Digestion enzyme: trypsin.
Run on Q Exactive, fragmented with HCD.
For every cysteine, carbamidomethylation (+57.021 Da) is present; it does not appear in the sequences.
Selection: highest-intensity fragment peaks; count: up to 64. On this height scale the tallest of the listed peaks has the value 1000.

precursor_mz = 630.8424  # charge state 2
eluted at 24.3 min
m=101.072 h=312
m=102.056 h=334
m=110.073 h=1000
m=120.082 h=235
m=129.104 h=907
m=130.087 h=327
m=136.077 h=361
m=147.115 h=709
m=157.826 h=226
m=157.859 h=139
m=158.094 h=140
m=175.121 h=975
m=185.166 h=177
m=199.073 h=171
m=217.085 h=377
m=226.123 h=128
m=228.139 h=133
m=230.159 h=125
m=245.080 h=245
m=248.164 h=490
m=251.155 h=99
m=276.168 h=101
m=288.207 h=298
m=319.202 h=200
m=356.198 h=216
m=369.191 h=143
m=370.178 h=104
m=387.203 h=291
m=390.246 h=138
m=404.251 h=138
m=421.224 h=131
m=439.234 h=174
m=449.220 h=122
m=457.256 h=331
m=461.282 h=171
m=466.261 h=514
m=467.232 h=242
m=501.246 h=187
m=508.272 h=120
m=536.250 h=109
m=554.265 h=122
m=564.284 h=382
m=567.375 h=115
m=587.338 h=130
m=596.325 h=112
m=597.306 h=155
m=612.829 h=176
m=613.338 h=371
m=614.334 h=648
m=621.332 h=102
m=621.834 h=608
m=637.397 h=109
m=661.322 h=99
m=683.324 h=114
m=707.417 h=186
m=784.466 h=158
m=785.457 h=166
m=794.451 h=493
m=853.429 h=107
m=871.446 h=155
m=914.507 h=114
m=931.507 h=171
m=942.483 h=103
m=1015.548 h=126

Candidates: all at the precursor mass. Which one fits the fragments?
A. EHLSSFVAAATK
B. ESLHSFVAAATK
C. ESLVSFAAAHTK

The answer is ESLHSFVAAATK, option B. For the b and y ions, the match counts are 9 for A, 12 for B and 5 for C.

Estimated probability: 0.99
Peak annotations:
110.073  Imm-H
129.104  y1-18
147.115  y1
621.834  precursor-18(2+)
466.261  y9(2+)
794.451  y8
248.164  y2
217.085  b2
102.056  a1
457.256  y9-18(2+)
130.087  y1-17
467.232  b4
120.082  Imm-F
319.202  y3
707.417  y7
439.234  a4
931.507  y9
461.282  y5
199.073  b2-18
871.446  b8
449.220  b4-18
554.265  b5
683.324  b6-18
536.250  b5-18
853.429  b8-18
942.483  b9
251.155  internal LH